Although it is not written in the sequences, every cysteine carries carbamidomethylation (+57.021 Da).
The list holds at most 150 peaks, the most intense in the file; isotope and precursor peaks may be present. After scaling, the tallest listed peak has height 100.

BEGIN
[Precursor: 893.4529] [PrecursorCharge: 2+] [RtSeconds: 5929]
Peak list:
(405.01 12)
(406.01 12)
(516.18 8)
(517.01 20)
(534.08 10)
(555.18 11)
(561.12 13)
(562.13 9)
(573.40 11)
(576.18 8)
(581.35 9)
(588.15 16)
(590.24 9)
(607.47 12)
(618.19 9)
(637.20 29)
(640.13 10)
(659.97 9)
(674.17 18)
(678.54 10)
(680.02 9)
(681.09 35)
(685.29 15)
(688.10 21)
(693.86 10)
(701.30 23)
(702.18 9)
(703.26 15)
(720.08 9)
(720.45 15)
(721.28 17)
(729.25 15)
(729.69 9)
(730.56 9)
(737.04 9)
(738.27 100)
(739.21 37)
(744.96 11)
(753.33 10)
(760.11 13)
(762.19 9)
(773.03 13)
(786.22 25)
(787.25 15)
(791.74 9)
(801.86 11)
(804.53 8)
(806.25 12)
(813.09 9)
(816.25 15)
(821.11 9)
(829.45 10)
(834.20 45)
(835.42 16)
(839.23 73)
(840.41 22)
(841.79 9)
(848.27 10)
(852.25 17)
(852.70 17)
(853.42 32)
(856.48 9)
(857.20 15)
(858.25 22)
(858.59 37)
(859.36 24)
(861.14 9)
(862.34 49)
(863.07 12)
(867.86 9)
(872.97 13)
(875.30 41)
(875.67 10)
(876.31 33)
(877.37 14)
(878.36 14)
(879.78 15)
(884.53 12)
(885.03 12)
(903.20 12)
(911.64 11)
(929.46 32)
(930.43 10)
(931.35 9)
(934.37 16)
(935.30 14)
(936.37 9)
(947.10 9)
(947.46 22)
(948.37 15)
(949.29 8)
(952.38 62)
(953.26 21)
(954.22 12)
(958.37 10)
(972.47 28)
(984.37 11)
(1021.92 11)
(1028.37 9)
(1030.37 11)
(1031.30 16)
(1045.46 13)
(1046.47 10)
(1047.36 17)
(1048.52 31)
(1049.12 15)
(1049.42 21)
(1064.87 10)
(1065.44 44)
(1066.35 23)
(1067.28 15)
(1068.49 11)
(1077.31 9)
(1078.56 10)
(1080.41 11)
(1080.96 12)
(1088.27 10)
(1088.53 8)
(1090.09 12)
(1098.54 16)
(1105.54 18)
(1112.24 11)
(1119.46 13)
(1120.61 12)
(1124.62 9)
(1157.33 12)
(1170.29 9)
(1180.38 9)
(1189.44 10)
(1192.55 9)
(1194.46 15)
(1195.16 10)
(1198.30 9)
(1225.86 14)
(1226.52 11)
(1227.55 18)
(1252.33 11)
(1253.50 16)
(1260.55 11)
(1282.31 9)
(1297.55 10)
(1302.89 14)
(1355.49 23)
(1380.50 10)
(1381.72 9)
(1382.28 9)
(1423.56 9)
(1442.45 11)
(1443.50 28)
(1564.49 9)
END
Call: YVTDLEILTGFETER (0.90)
Elemental formula: C80H124N18O28
Theoretical neutral mass: 1784.8832 Da
Cleavages seen: 7 of 14
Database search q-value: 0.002
Stretches of unproven order: Y1-L5, E12-R15
Peak annotations: 534.08 y_4 | 681.09 y_5 | 738.27 y_6 | 839.23 y_7 | 952.38 y_8 | 1065.44 y_9 | 1194.46 y_10 | 721.28 b_6 | 834.20 b_7 | 947.46 b_8 | 1048.52 b_9 | 1105.54 b_10 | 516.18 y_4-H2O | 703.26 b_6-H2O | 929.46 b_8-H2O | 884.53 precursor-H2O(2+) | 739.21 y_6 M+1 | 840.41 y_7 M+1 | 930.43 b_8-H2O M+1 | 948.37 b_8 M+1 | 953.26 y_8 M+1 | 1066.35 y_9 M+1

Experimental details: The sample under study is from Rhizobium cf. leguminosarum. Whole-cell lysates in SDS buffer, acetone precipitation, urea/thiourea resuspension, TCEP reduction, chloroacetamide alkylation, overnight trypsin digestion, C18 StageTip cleanup; label-free DDA on LTQ Orbitrap Elite. The protease here was trypsin. These are CID spectra acquired on LTQ Orbitrap Elite. Fragment m/z values are accurate only to about 0.5.